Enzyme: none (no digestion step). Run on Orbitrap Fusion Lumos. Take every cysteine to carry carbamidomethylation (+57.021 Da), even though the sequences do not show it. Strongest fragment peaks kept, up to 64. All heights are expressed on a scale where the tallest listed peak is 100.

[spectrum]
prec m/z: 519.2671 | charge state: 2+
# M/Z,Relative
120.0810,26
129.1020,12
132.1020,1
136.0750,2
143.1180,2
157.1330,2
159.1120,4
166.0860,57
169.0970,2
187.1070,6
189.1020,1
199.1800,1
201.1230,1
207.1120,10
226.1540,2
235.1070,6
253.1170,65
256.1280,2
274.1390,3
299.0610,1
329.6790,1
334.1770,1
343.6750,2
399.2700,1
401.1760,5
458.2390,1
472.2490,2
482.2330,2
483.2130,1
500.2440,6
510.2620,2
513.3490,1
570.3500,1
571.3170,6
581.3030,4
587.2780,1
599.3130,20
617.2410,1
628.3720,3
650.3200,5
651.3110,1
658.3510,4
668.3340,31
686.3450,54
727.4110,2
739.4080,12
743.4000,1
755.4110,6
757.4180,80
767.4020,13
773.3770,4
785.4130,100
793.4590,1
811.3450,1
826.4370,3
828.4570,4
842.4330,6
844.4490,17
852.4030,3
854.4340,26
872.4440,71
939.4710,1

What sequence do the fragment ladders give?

A neutral mass of 1036.520 Da follows from the precursor at m/z 519.2671 with charge 2+.

For the y series, read from the C-terminus and start from water plus a proton (19.018):
y1 166.0860: +147.0682 = F
y2 253.1170: +87.0310 = S
y ion 793.4590: +540.3420 = a gap (residues unknown)
Delta mass, final y ion to intact peptide (MH+): 244.07 = a gap that may be D + E (this step gives no order)

b series from the N-terminal end, starting value H+ (1.007):
b ion 401.1760: +400.1687 = a gap (residues unknown)
b ion 500.2440: +99.0680 = V
b ion 599.3130: +99.0690 = V
b ion 686.3450: +87.0320 = S
b ion 785.4130: +99.0680 = V
b ion 872.4440: +87.0310 = S
From the last b ion to the whole peptide (MH+, less water): 147.07 = F

Across the two ladders, b 401.1760 to the complement of y 793.4590: 156.10 = R

From these steps alone: (244.07 Da)RVVSVSF.

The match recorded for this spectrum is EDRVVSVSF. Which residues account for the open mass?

ED accounts for the 244.07 gap (calc. 244.070).
The peptide's calculated mass is 1036.519 Da.

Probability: 99%
Ions assigned:
120.0810  F immonium
159.1120  int VS-CO
166.0860  y1
169.0970  int VS-H2O
187.1070  int VS
235.1070  y2-H2O
253.1170  y2
256.1280  int SVS-H2O
274.1390  int SVS
334.1770  y3-H2O
343.6750  b6^2+
401.1760  b3
472.2490  a4
482.2330  b4-H2O
483.2130  b4-NH3
500.2440  b4
510.2620  prec-H2O^2+
571.3170  a5
581.3030  b5-H2O
599.3130  b5
658.3510  a6
668.3340  b6-H2O
686.3450  b6
757.4180  a7
767.4020  b7-H2O
785.4130  b7
793.4590  y7
844.4490  a8
854.4340  b8-H2O
872.4440  b8